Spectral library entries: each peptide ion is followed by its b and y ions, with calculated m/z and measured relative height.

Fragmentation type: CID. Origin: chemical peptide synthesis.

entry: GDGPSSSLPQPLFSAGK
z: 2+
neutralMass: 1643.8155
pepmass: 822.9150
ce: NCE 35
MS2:
362.203:8.0 = y4;414.162:1.0 = b5;
501.194:2.0 = b6;509.272:5.0 = y5;
529.306:2.0 = y10++;588.226:1.0 = b7;
701.310:18.0 = b8;708.380:6.0 = y14++;
719.409:26.0 = y7;736.891:7.0 = y15++;
794.404:1.0 = y16++;847.467:1.0 = y8;
926.421:10.0 = b10;944.520:100.0 = y9;
1057.604:15.0 = y10;1136.558:3.0 = b12;
1144.636:13.0 = y11;1231.668:5.0 = y12;
1283.627:8.0 = b13;1370.659:1.0 = b14;
1441.696:2.0 = b15
//

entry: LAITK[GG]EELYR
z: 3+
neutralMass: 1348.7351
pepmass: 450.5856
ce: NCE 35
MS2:
175.119:5.0 = y1;185.128:17.0 = b2;
226.137:1.0 = y3++;298.213:4.0 = b3;
321.203:2.0 = b5++;338.182:15.0 = y2;
355.179:1.0 = y5++;385.724:4.0 = b6++;
399.260:5.0 = b4;476.248:8.0 = y6++;
506.787:4.0 = b8++;526.772:40.0 = y7++;
580.309:11.0 = y4;583.314:100.0 = y8++;
588.319:1.0 = b9++;618.833:26.0 = y9++;
641.398:2.0 = b5;709.352:5.0 = y5;
770.441:1.0 = b6;899.483:2.0 = b7
//

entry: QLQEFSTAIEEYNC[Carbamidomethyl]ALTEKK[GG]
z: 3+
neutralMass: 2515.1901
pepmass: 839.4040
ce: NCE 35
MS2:
261.156:5.0 = y1;370.208:2.0 = b3;
389.251:12.0 = y2;482.250:27.0 = y7++;
499.251:2.0 = b4;518.293:8.0 = y3;
539.271:3.0 = y8++;619.341:30.0 = y4;
620.803:13.0 = y9++;646.320:3.0 = b5;
685.324:6.0 = y10++;732.425:15.0 = y5;
733.352:7.0 = b6;749.846:11.0 = y11++;
803.462:21.0 = y6;806.388:16.0 = y12++;
905.436:3.0 = b8;935.946:100.0 = y15++;
963.493:10.0 = y7;1009.480:28.0 = y16++;
1018.520:4.0 = b9;1074.002:28.0 = y17++;
1077.536:8.0 = y8;1128.528:3.0 = b19++;
1138.031:51.0 = y18++;1147.563:2.0 = b10;
1194.573:3.0 = y19++;1240.599:4.0 = y9;
1276.606:2.0 = b11;1369.642:3.0 = y10;
1498.684:2.0 = y11
//

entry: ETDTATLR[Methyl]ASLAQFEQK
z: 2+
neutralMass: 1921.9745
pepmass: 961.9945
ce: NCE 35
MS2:
404.214:3.0 = y3;447.172:3.0 = b4;
487.251:1.0 = b9++;518.209:1.0 = b5;
551.282:17.0 = y4;587.309:2.0 = b11++;
619.257:2.0 = b6;622.828:1.0 = b12++;
652.870:3.0 = y11++;679.341:9.0 = y5;
703.394:3.0 = y12++;732.341:3.0 = b7;
738.912:2.0 = y13++;750.378:20.0 = y6;
760.391:5.0 = b14++;789.436:100.0 = y14++;
824.912:4.0 = b15++;846.949:14.0 = y15++;
863.462:10.0 = y7;888.942:7.0 = b16++;
897.473:27.0 = y16++;902.458:11.0 = b8;
950.494:9.0 = y8;973.495:4.0 = b9;
1021.531:17.0 = y9;1060.527:14.0 = b10;
1173.611:34.0 = b11;1191.648:11.0 = y10;
1244.648:39.0 = b12;1304.732:6.0 = y11;
1372.707:42.0 = b13;1405.780:6.0 = y12;
1476.817:2.0 = y13;1519.775:25.0 = b14;
1648.818:48.0 = b15;1776.876:9.0 = b16
//

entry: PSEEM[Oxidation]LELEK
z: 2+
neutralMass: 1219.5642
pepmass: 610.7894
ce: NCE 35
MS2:
185.092:10.8 = b2;276.155:10.8 = y2;
314.135:10.8 = b3;389.239:51.4 = y3;
389.704:10.8 = y6++;443.177:29.7 = b4;
518.282:59.5 = y4;562.263:8.1 = y9++;
590.213:27.0 = b5;631.366:32.4 = y5;
703.297:21.6 = b6;778.401:54.1 = y6;
832.339:40.6 = b7;907.444:56.7 = y7;
945.423:21.6 = b8;1036.487:100.0 = y8;
1074.466:40.6 = b9;1123.519:83.8 = y9
//

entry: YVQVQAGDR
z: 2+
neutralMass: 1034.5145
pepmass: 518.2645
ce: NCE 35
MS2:
175.119:2.0 = y1;263.139:25.0 = b2;
273.635:2.0 = y5++;290.146:5.0 = y2;
347.167:18.0 = y3;387.199:36.0 = y7++;
391.198:37.0 = b3;418.204:37.0 = y4;
436.733:10.0 = y8++;490.266:27.0 = b4;
546.263:43.0 = y5;618.325:15.0 = b5;
645.331:60.0 = y6;689.362:17.0 = b6;
746.383:4.0 = b7;773.390:100.0 = y7;
861.410:2.0 = b8;872.458:3.0 = y8
//